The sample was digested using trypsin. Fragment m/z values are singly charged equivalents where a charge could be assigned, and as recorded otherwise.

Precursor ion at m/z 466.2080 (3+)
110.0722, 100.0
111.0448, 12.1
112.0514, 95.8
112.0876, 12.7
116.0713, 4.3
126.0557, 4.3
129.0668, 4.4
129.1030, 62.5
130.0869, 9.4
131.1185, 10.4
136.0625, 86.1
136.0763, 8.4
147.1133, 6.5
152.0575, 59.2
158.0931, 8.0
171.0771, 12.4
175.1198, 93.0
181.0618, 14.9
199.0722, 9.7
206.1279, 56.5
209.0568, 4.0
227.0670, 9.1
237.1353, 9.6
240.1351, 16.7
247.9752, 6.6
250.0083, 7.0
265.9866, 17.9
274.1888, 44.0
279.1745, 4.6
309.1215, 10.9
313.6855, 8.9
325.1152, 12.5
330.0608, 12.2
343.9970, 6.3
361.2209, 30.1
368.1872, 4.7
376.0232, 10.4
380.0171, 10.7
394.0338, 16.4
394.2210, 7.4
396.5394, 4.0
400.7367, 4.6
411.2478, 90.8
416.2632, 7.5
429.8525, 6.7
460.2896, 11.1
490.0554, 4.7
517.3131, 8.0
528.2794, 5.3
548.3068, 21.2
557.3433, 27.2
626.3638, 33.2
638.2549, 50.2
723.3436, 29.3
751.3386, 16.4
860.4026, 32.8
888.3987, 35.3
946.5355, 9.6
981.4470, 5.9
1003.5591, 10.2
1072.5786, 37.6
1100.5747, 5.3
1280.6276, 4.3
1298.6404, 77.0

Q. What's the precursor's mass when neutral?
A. First m/z − 1.00728, then × 3: 1395.602 Da.

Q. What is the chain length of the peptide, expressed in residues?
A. Residues: 11.

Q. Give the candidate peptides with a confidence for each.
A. (-17.03)-QDS(+79.97)GERLHHVR
Probability correct: 99%

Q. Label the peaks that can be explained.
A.
  110.0722 immonium H
  175.1198 y_1
  411.2478 y_3
  206.1279 y_3++
  638.2549 b_6-H3PO4
  274.1888 y_2
  1072.5786 y_9-H3PO4
  888.3987 b_8-H3PO4
  548.3068 y_4
  751.3386 b_7-H3PO4
  112.0876 immonium R-NH3
  1003.5591 y_8
  199.0722 a_2
  946.5355 y_7
  237.1353 internal-HV
  227.0670 b_2
  158.0931 y_1-NH3
  394.2210 y_3-NH3
  400.7367 y_6-NH3++
  209.0568 b_2-H2O

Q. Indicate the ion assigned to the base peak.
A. That peak, m/z 110.0722, is immonium H: the immonium ion of histidine.

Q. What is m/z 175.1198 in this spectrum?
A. You are looking at y_1 at m/z 175.1198, which corresponds to the last residue (R), charge 1+.

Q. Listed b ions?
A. b2.

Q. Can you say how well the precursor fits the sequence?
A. Compared with the calculated m/z (466.2088), the error amounts to -1.6 ppm.